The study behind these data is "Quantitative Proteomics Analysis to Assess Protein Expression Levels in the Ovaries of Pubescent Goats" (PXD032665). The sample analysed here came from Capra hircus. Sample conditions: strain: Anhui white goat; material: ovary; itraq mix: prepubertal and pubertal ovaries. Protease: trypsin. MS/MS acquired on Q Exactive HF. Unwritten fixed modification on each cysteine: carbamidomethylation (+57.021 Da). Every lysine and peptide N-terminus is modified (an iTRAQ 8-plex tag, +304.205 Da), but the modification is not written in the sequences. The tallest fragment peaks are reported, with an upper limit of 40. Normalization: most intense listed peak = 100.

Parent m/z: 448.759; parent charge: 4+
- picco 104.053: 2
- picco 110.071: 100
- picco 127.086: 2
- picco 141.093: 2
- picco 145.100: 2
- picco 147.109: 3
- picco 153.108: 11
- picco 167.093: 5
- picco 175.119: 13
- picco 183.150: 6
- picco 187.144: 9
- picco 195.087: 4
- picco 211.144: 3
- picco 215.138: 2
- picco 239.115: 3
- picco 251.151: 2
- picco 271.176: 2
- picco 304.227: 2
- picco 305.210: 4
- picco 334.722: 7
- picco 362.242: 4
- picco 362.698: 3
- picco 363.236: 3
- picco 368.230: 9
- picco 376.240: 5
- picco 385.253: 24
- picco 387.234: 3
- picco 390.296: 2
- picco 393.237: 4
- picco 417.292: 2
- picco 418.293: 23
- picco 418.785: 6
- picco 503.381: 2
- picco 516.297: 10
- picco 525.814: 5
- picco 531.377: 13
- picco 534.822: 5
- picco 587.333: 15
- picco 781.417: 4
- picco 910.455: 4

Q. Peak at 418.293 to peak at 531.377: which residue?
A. Observed difference: 113.084. Matching residue: leucine or isoleucine (L/I). Residue mass: 113.084.

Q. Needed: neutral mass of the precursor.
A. 1791.007 Da = 4 × (m/z − 1.00728).

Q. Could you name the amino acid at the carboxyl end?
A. R = arginine.

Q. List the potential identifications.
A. LLHTLEGHAMPIR
Assignment confidence: 99%

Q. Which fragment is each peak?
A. 175.119 (y1); 385.253 (y3); 516.297 (y4); 587.333 (y5); 362.698 (y6++); 781.417 (y7); 910.455 (y8); 418.293 (b1); 531.377 (b2); 334.722 (b3++); 534.822 (b7++); 271.176 (y2-NH3); 368.230 (y3-NH3); 376.240 (b4-H2O++); 525.814 (b7-H2O++); 390.296 (a1); 503.381 (a2); 167.093 (int. GH-CO); 183.150 (int. PI-CO); 187.144 (int. TL-CO); 195.087 (int. GH); 211.144 (int. PI); 215.138 (int. TL); 239.115 (int. HT); 251.151 (int. LH); 104.053 (Imm-M); 110.071 (Imm-H); 305.210 (cleaved tag)

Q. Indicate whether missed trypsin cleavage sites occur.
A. None present.

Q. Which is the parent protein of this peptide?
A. Superkiller complex protein 8 (A0A452ELV8), residues 201 to 213 (not unique: other genes encoding it, 3).

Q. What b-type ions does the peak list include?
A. b1, b2, b3 and b7.

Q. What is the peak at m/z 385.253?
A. It is y3 at m/z 385.253: the last 3 residues (PIR), charge 1+.